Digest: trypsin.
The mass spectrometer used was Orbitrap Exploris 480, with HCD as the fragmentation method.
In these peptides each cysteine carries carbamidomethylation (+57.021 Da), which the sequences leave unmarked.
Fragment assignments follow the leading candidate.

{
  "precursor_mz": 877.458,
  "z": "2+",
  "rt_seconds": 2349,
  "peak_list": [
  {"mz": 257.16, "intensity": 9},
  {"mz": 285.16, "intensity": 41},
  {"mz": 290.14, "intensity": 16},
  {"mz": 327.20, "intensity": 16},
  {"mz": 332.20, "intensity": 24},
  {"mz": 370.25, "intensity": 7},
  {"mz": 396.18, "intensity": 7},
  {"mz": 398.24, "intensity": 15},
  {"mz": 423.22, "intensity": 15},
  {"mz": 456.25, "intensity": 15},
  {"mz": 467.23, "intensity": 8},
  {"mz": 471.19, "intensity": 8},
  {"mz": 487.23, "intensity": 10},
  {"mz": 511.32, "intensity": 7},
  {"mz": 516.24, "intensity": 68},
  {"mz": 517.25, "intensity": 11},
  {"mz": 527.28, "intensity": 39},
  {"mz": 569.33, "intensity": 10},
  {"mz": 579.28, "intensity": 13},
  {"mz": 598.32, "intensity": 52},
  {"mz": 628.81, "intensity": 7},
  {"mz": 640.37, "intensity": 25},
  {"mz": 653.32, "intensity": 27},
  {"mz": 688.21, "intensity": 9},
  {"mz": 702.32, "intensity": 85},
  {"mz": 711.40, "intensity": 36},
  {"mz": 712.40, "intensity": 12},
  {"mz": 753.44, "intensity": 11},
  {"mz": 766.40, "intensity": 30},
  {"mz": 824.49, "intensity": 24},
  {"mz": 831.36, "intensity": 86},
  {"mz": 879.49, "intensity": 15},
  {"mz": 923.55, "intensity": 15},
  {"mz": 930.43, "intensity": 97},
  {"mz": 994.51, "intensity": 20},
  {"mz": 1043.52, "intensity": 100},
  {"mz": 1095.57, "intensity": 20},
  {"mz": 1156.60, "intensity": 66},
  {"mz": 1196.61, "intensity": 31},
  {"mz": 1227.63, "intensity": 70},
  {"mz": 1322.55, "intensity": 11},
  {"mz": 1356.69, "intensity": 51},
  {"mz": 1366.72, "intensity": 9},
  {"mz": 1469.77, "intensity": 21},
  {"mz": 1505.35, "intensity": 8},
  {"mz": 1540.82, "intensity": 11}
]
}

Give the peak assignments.
- 290.14: y2 +DR
- 516.24: y4 +PE
- 702.32: y5 +W
- 831.36: y6 +E
- 930.43: y7 +V
- 1043.52: y8 +L
- 1156.60: y9 +L
- 1227.63: y10 +A
- 1356.69: y11 +E
- 1469.77: y12 +L
- 1540.82: y13 +A
- 285.16: b4
- 398.24: b5 +L
- 527.28: b6 +E
- 598.32: b7 +A
- 711.40: b8 +L
- 824.49: b9 +L
- 923.55: b10 +V
- 257.16: a4
- 370.25: a5
- 327.20: internal AAAL

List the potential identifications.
{"AAAALEALLVEWPEDR": 0.99}

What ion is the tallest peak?
The m/z 1043.52 peak is y8, meaning the last 8 residues (LVEWPEDR), charge 1+.

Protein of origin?
Tetratricopeptide repeat protein (MXAN_1423, Q1DCE3), residues 127 to 142.